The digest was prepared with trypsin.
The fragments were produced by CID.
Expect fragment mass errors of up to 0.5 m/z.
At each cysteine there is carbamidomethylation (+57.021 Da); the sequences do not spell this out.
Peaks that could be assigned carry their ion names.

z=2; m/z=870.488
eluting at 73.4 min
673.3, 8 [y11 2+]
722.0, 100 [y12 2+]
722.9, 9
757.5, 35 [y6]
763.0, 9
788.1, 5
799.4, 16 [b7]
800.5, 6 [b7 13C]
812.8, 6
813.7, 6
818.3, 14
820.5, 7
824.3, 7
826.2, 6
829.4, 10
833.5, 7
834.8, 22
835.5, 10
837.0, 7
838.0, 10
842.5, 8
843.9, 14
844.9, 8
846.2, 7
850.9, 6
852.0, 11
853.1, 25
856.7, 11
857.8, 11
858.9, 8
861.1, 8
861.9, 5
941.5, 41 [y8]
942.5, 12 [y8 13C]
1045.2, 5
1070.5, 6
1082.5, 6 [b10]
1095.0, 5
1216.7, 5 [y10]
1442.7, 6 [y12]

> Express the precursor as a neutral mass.
1738.961 Da, which is the difference m/z − 1.00728 multiplied by 2.

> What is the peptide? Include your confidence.
LLAPEFQPSVEQLIR
Assignment confidence: 0.99

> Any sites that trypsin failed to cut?
Zero missed sites.

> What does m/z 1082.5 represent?
The ion b10 gives the peak at m/z 1082.5; it corresponds to the first 10 residues (LLAPEFQPSV), charge 1+.

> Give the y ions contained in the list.
y6, y8, y10, y11 and y12.

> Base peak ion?
The signal at m/z 722.0 is annotated y12 2+: the last 12 residues (PEFQPSVEQLIR), charge 2+.